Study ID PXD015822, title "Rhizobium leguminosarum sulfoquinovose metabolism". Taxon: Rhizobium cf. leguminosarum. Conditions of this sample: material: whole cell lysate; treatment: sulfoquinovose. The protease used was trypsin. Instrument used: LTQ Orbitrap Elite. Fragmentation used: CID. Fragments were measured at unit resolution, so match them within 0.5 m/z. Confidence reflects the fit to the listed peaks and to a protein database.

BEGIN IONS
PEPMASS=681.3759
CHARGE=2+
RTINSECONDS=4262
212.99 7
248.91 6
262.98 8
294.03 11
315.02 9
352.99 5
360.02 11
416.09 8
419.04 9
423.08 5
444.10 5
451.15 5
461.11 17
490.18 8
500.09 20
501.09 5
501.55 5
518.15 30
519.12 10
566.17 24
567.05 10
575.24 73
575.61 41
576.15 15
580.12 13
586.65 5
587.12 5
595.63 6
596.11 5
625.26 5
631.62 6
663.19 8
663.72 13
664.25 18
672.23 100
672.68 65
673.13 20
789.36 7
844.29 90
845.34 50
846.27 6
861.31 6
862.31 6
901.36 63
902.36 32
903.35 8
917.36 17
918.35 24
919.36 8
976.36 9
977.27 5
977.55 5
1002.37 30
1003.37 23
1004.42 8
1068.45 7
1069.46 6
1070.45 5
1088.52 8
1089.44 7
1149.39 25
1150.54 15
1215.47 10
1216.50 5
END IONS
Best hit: VLFTGPPQEVFK - 0.99
Formula: C66H100N14O17 | Precursor mass error: -1.4 ppm | Bond coverage: 7 of 11 | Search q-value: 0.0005 | Precursor neutral mass: 1360.737 Da | Residues whose order the peaks leave open: P6-V10
Marked peaks:
- 212.99: b2+
- 294.03: y2+
- 360.02: b3+
- 444.10: b4-NH3+
- 451.15: y8++
- 461.11: b4+
- 490.18: a5+
- 500.09: b5-H2O+
- 501.55: y9++
- 518.15: b5+
- 519.12: b5+ iso1
- 566.17: y10-H2O++
- 575.24: y10++
- 587.12: a6+
- 631.62: y11++
- 672.23: precursor-H2O++
- 844.29: y7+
- 845.34: y7+ iso1
- 901.36: y8+
- 902.36: y8+ iso1
- 1002.37: y9+
- 1003.37: y9+ iso1
- 1068.45: b10+
- 1069.46: b10+ iso1
- 1149.39: y10+
- 1150.54: y10+ iso1
- 1215.47: b11+
- 1216.50: b11+ iso1